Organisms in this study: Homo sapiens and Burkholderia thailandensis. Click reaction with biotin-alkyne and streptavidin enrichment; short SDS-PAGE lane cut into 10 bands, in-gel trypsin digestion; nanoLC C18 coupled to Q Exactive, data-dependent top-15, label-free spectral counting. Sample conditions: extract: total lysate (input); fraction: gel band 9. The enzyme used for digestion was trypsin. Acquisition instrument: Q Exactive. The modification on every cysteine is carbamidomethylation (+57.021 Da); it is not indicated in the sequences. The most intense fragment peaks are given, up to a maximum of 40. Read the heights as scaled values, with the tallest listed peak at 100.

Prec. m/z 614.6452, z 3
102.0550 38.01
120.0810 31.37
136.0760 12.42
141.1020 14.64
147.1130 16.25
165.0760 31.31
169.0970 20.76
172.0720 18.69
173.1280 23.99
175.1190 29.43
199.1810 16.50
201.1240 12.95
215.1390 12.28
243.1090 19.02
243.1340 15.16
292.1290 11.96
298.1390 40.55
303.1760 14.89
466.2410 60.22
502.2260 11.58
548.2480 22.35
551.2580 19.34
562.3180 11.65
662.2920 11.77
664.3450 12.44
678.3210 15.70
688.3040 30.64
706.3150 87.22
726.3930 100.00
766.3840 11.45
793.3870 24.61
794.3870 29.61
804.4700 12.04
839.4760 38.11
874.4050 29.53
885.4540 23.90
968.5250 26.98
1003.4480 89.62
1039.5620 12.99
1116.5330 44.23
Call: RFEDGTPAELIFYQR, probability 99%
PTMs: none
Formula: C84H124N22O25
Error: +1.6 ppm
Matched intensity: 73%
Bond coverage: 9 of 14
Residues the ladder does not order: R1-D4, G5-T6, I11-F12
Fragment matches: 175.1190 is y1, 303.1760 is y2, 466.2410 is y3, 726.3930 is y5, 839.4760 is y6, 968.5250 is y7, 1039.5620 is y8, 548.2480 is b4, 706.3150 is b6, 874.4050 is b8, 1003.4480 is b9, 502.2260 is b9++, 1116.5330 is b10, 688.3040 is b6-H2O, 678.3210 is a6, 141.1020 is PA-CO internal, 169.0970 is PA internal, 215.1390 is EL-CO internal, 243.1340 is EL internal, 292.1290 is YQ internal, 298.1390 is PAE internal, 102.0550 is E immonium, 120.0810 is F immonium, 136.0760 is Y immonium